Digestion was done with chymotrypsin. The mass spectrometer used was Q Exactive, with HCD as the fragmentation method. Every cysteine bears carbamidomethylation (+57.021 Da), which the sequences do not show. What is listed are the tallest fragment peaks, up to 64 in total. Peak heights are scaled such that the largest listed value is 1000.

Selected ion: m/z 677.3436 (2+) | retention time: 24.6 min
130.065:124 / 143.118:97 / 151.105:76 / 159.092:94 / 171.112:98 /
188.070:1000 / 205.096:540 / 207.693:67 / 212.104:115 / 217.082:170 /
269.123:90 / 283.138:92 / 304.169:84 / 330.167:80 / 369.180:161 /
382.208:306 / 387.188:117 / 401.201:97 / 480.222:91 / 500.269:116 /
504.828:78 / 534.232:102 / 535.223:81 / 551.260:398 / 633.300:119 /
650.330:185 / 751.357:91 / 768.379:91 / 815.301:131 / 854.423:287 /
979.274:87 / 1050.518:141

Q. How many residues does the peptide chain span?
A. It contains 13 residues.

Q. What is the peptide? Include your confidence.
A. AVSELPGNPNAVW [confident]

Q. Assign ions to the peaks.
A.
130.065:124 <none> / 143.118:97 <a2> / 151.105:76 <none> / 159.092:94 <W immonium> / 171.112:98 <b2> /
188.070:1000 <none> / 205.096:540 <y1> / 207.693:67 <none> / 212.104:115 <none> / 217.082:170 <none> /
269.123:90 <internal PGN> / 283.138:92 <internal PNA> / 304.169:84 <y2> / 330.167:80 <internal SEL> / 369.180:161 <b4-H2O> /
382.208:306 <internal LPGN> / 387.188:117 <b4> / 401.201:97 <none> / 480.222:91 <internal PGNPN> / 500.269:116 <b5> /
504.828:78 <none> / 534.232:102 <none> / 535.223:81 <none> / 551.260:398 <none> / 633.300:119 <none> /
650.330:185 <none> / 751.357:91 <b8-NH3> / 768.379:91 <b8> / 815.301:131 <none> / 854.423:287 <y8> /
979.274:87 <none> / 1050.518:141 <b11>

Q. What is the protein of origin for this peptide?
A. Splicing factor 3B subunit 3 (Sf3b3, Q921M3), residues 448 to 460.

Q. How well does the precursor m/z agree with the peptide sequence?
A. Against the calculated m/z of 677.3435, the error is +0.1 ppm.

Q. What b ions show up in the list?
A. b2, b4, b5, b8 and b11.

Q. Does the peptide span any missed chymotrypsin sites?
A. Missed sites: 0.